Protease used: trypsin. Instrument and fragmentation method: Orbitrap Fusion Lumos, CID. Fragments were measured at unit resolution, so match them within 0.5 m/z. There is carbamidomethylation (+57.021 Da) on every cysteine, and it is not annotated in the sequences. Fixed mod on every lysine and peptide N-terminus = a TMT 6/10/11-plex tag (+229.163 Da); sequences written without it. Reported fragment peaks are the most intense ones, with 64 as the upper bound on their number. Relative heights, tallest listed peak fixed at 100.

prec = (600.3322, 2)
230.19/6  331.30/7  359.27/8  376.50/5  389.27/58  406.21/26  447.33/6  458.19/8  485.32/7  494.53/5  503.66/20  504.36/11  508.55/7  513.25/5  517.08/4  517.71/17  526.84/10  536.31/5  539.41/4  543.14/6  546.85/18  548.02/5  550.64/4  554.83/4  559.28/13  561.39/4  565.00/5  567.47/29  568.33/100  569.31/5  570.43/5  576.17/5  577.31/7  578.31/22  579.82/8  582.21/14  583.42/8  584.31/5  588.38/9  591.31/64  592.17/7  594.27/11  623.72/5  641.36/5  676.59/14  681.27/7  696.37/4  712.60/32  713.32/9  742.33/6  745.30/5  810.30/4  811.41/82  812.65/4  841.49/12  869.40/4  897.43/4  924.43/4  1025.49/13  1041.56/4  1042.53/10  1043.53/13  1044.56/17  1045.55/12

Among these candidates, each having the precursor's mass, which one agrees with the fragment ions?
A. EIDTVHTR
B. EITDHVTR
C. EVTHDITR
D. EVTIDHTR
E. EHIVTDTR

Answer: C

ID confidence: confident, 99%
Fragment ions:
y3 +ITR: 389.27
y4 +D: 504.36
y5 +H: 641.36
y6 +T: 742.33
y7 +V: 841.49
b1 +E: 359.27
b2 +V: 458.19
b3 +T: 559.28
b4 +H: 696.37
b5 +D: 811.41
b5++: 406.21
b6 +I: 924.43
b7 +T: 1025.49
a1: 331.30
precursor-H2O++: 591.31